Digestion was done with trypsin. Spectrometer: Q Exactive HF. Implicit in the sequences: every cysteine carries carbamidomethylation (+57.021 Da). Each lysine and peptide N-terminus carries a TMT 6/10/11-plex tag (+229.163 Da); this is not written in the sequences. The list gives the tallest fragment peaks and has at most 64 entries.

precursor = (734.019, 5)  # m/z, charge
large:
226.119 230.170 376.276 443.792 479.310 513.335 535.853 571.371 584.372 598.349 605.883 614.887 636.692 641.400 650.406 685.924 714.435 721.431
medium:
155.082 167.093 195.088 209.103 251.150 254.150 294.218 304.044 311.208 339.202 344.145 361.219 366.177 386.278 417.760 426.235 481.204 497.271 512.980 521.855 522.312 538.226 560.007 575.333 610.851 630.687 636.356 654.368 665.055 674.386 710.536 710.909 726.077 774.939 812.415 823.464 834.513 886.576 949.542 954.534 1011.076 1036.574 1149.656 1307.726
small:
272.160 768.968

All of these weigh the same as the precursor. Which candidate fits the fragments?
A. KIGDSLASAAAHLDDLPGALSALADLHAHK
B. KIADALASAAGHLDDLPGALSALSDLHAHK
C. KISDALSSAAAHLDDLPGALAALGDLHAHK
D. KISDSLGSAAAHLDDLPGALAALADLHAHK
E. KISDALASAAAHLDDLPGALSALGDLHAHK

The peptide is KIADALASAAGHLDDLPGALSALSDLHAHK (B). The number of matched b and y ions is 9 for A, 35 for B, 10 for C, 9 for D and 10 for E.

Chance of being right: 99%
Ions assigned: b15(3+) (636.692); b11(2+) (714.435); y2 (513.335); b4(2+) (443.792); b8(2+) (614.887); y3 (584.372); b10(2+) (685.924); b7(2+) (571.371); y1 (376.276); b6(2+) (535.853); PGA internal (226.119); b9-H2O(2+) (641.400); b9(2+) (650.406); b5(2+) (479.310); b14(3+) (598.349); intact tag (230.170); y4 (721.431); b8-H2O(2+) (605.883); PG internal (155.082); y14(2+) (823.464); b12(3+) (522.312); GH-CO internal (167.093); HL internal (251.150); y7 (1036.574); y5 (834.513); HLD internal (366.177); b15(2+) (954.534); y8 (1149.656); b4 (886.576); y10(2+) (654.368); y5(2+) (417.760); LPGA internal (339.202); GH internal (195.088); b16(3+) (674.386); y10 (1307.726); HA internal (209.103); HLDD internal (481.204); b1(2+) (294.218); y4(2+) (361.219); LDD internal (344.145); b3(2+) (386.278); y11(2+) (710.909); PGALSA internal (497.271); y6 (949.542); b16(2+) (1011.076); y9(2+) (610.851); LAS-H2O internal (254.150); y8(2+) (575.333); y13(2+) (774.939); b13(3+) (560.007); PGALS internal (426.235); LAS internal (272.160)